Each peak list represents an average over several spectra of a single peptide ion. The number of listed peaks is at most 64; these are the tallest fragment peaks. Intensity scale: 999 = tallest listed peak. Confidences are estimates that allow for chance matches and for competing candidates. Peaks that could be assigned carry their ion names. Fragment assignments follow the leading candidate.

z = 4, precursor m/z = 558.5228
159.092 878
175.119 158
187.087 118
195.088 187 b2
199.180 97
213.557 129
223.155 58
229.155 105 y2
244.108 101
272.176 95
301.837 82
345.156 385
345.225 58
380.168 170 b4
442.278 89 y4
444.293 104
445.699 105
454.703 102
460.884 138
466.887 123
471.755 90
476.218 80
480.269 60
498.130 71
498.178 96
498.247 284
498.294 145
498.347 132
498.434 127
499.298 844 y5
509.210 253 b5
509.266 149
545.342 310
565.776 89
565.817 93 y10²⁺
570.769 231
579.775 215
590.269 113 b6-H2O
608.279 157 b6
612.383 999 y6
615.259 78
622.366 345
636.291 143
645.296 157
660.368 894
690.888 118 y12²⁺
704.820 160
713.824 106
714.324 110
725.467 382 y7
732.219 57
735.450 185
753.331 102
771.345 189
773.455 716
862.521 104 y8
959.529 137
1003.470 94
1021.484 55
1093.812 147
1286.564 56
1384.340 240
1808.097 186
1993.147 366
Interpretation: HGGQEVY[Phospho]HIHMHLLGGRPL (prob. 99%)
Matched intensity: 28% | Cleavages seen: 12 of 18 | Protein: Purine nucleoside phosphoramidase (hinT, P0ACE7) | Location: 92-110 | Order taken from the database: H1-G2, G3-Q4, H8-I9, H10-M11, G16-R17, P18-L19

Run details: Sample source (organism): Escherichia coli. Note that fragmentation was by HCD.